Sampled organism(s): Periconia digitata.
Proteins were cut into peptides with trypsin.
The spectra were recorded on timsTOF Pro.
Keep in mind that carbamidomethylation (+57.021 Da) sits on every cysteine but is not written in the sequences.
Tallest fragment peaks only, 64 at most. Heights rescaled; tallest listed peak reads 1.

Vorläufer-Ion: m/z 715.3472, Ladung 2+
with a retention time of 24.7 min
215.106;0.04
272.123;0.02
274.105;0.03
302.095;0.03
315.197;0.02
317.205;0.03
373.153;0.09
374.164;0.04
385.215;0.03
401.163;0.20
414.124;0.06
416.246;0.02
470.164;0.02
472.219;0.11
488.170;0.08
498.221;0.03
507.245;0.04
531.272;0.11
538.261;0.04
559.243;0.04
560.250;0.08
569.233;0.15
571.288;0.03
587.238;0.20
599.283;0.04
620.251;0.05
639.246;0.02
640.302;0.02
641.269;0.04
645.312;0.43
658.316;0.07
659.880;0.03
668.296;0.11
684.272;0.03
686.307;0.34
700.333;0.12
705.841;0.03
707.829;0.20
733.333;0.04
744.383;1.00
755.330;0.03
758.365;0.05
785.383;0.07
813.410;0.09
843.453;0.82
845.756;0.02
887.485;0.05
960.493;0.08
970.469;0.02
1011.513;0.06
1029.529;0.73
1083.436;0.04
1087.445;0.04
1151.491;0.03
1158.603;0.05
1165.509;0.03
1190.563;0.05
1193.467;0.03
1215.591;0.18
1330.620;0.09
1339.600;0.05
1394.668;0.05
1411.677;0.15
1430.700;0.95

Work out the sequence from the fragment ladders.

A neutral mass of 1428.680 Da follows from the precursor at m/z 715.3472 with charge 2+.

Take water plus a proton (19.018) as the start and read the y series from the C-terminus:
y(n) 315.197: +296.179 = a stretch of undetermined residues
y(n) 416.246: +101.049 = T
y(n) 531.272: +115.026 = D
y(n) 645.312: +114.040 = N
y(n) 744.383: +99.071 = V
y(n) 843.453: +99.070 = V
y(n) 1029.529: +186.076 = W
y(n) 1215.591: +186.062 = a gap that could be W, or A + D, or E + G
y(n) 1330.620: +115.029 = D
Step from the final y ion to the whole peptide (MH+): 99.07 = V

From the N-terminus, the b series, with one proton (1.007) as its origin:
b2 215.106: +214.099 = a gap that could be D + V
b3 272.123: +57.017 = G
b4 401.163: +129.040 = E
b5 587.238: +186.075 = W
b6 686.307: +99.069 = V
b7 785.383: +99.076 = V

Putting the steps together: VDGEWVVNDT<296.179>. This is not a full sequence.

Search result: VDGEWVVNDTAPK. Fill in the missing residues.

- APK: calculated 296.185, observed 296.179
Calculated mass 1428.689 Da; observed 1428.680 Da.

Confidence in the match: confident, 99%
Fragment matches: [(215.106, "b2"), (272.123, "b3"), (302.095, "internal-DGE"), (315.197, "y3"), (401.163, "b4"), (416.246, "y4"), (472.219, "internal-GEWV"), (488.170, "internal-DGEW"), (531.272, "y5"), (559.243, "a5"), (569.233, "b5-H2O"), (587.238, "b5"), (599.283, "y11-H2O^2+"), (645.312, "y6"), (658.316, "a6"), (668.296, "b6-H2O"), (686.307, "b6"), (744.383, "y7"), (785.383, "b7"), (843.453, "y8"), (1011.513, "y9-H2O"), (1029.529, "y9"), (1215.591, "y11"), (1330.620, "y12")]